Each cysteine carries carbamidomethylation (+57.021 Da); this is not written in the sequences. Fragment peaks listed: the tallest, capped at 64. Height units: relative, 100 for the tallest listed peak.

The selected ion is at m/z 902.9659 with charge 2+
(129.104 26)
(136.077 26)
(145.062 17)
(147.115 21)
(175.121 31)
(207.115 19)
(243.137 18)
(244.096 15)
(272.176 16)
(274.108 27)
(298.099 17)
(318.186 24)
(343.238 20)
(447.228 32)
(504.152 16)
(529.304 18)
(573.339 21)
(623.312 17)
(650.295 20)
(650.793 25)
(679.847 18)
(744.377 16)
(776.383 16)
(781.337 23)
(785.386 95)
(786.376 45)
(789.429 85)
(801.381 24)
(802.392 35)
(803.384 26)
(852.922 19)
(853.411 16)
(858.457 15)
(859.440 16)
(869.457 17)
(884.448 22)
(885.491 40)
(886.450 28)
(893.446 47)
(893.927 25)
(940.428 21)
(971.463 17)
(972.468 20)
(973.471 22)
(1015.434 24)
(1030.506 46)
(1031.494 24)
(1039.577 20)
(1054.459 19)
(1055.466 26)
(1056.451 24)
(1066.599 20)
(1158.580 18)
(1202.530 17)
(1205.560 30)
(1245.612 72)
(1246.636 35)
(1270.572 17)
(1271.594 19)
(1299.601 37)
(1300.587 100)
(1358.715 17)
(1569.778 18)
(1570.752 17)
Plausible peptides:
* GFLEISQHSQEFINR - 99%
Modified residues: none
Theoretical neutral mass: 1803.8904 Da
Mass error: +14.9 ppm
Cleavages seen: 7 of 14
Protein match: tRNA methyltransferase 10 homolog C (TRMT10C, Q7L0Y3)
Peptide ends: one end was not made by the enzyme
Explained peaks: y1 (175.121), b3 (318.186), b4 (447.228), y10^2+ (623.312), y11^2+ (679.847), y12^2+ (744.377), y7 (893.446), y8 (1030.506), y9 (1158.580), y10 (1245.612), y11 (1358.715)

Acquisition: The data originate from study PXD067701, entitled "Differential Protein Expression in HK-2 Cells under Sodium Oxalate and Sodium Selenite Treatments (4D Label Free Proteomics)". The biological material was derived from Homo sapiens. Conditions of this sample: strain: HK-2; material: cells. The protease used was trypsin. Instrument: Q Exactive, HCD.